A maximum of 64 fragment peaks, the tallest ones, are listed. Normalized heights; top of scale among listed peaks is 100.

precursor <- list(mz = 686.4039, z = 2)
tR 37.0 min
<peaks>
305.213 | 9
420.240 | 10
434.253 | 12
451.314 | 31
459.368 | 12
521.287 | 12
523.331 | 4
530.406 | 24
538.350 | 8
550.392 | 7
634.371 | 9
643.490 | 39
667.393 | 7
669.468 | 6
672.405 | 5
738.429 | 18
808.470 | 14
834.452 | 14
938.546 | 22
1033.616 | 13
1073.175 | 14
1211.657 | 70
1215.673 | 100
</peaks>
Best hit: [+304.2071]-ESIAESK[+304.2071] (confidence 0.99)
Mods: a TMTpro tag on the N-terminus and a TMTpro tag on K7 | Elemental formula: C47[13C]14H104N10[15N]4O20 | Calculated monoisotopic mass: 1370.7902 Da | Precursor mass error: +2.2 ppm | Bond coverage: 6 of 6 | Source protein: Protein O-GlcNAcase (OGA, O60502) | Protein positions: 504-510
Interpreted peaks: 451.314 [y1], 938.546 [y6], 738.429 [y4], 834.452 [b5], 434.253 [b1], 521.287 [b2], 305.213 [whole tag], 634.371 [b3], 538.350 [y2], 667.393 [y3]

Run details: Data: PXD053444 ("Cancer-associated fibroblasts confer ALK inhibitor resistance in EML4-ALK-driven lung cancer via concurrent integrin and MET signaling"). Origin (species): Homo sapiens. Sample details: run type: fraction series; extract: whole proteome (no phospho-enrichment); tmt channels: vehicle (DMSO) or ALK inhibitor (AL1), monoculture or coculture with fibroblasts, 4 replicates each; fraction: 10. The proteins were cleaved with trypsin. Acquisition instrument: Q Exactive.